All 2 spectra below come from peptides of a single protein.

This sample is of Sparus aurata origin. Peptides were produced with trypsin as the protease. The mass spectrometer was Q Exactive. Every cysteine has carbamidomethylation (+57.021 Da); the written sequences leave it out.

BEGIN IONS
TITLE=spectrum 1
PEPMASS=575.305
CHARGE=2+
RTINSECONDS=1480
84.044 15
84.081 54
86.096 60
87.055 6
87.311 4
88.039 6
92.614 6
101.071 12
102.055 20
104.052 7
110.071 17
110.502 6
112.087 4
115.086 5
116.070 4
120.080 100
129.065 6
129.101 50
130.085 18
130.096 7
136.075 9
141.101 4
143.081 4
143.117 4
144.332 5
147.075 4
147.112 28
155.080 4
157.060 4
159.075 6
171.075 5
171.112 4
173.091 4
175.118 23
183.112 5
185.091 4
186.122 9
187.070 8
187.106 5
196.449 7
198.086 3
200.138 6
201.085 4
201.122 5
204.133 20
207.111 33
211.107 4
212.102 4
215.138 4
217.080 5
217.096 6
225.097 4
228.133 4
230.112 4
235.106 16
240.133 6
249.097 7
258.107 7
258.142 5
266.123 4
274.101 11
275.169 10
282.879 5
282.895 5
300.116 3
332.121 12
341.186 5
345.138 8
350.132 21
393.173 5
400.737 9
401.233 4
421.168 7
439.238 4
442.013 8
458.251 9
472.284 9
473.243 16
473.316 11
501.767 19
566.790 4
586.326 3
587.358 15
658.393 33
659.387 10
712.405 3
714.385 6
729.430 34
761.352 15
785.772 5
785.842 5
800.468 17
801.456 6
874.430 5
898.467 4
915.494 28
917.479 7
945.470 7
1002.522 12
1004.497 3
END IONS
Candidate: FSDAAANGIKR (99%)
Peak labels: 84.081 (Imm-K-NH3), 86.096 (Imm-L/I), 87.055 (Imm-N), 88.039 (Imm-D), 112.087 (Imm-R-NH3), 115.086 (internal AA-CO), 120.080 (Imm-F), 143.081 (internal AA), 143.117 (internal GI-CO), 159.075 (internal DA-CO), 171.112 (internal GI), 175.118 (y1), 187.070 (internal DA), 207.111 (a2), 217.096 (b2-H2O), 235.106 (b2), 258.107 (internal DAA), 274.101 (internal SDA), 332.121 (b3-H2O), 345.138 (internal SDAA), 350.132 (b3), 393.173 (a4), 400.737 (y8^2), 421.168 (b4), 458.251 (y9^2), 473.316 (y4), 501.767 (y10^2), 566.790 (prec-NH3^2), 587.358 (y5), 658.393 (y6), 712.405 (y7-NH3), 729.430 (y7), 800.468 (y8), 898.467 (y9-NH3), 915.494 (y9), 1002.522 (y10)

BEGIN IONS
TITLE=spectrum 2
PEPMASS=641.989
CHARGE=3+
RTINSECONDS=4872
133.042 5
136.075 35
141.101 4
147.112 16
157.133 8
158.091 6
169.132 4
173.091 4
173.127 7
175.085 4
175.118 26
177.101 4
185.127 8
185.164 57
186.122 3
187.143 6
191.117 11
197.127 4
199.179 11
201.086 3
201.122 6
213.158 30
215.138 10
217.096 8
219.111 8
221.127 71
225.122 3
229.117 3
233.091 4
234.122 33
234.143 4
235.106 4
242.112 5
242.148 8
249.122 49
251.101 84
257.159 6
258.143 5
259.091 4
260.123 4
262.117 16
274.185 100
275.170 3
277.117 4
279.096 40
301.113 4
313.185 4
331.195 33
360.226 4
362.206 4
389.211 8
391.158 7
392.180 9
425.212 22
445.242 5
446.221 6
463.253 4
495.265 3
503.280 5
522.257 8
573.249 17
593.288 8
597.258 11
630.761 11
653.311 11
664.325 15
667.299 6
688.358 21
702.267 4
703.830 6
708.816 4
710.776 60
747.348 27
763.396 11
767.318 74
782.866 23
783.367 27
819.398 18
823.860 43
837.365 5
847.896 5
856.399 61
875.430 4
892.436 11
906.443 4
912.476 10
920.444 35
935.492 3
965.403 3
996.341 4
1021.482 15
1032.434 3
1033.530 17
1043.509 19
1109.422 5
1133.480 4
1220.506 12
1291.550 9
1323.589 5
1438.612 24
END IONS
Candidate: LVFASTGPVNRDYDDVR (99%)
Peak labels: 136.075 (Imm-Y), 158.091 (y1-NH3), 175.118 (y1), 185.164 (a2), 213.158 (b2), 242.112 (internal AST-H2O), 257.159 (y2-NH3), 260.123 (internal AST), 274.185 (y2), 360.226 (b3), 389.211 (y3), 653.311 (y11^2), 667.299 (y5), 703.830 (y12^2), 747.348 (y13^2), 782.866 (y14^2), 783.367 (y14^2 M+1), 856.399 (y15^2)
Further peaks fit a co-eluting peptide: NFEEVAFDPSK, charge 2, m/z 641.80; its peaks: 147.112 (y1), 234.143 (y2), 262.117 (b2), 331.195 (y3), 391.158 (b3), 446.221 (y4), 593.288 (y5), 664.325 (y6), 763.396 (y7), 892.436 (y8), 1021.482 (y9)

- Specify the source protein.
  Zgc:152830 (zgc:152830, A0A671U9K6).

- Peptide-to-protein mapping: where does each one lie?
  LVFASTGPVNRDYDDVR (70-86), FSDAAANGIKR (88-98).

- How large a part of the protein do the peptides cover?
  Sequence coverage: 28/517 residues, 5%.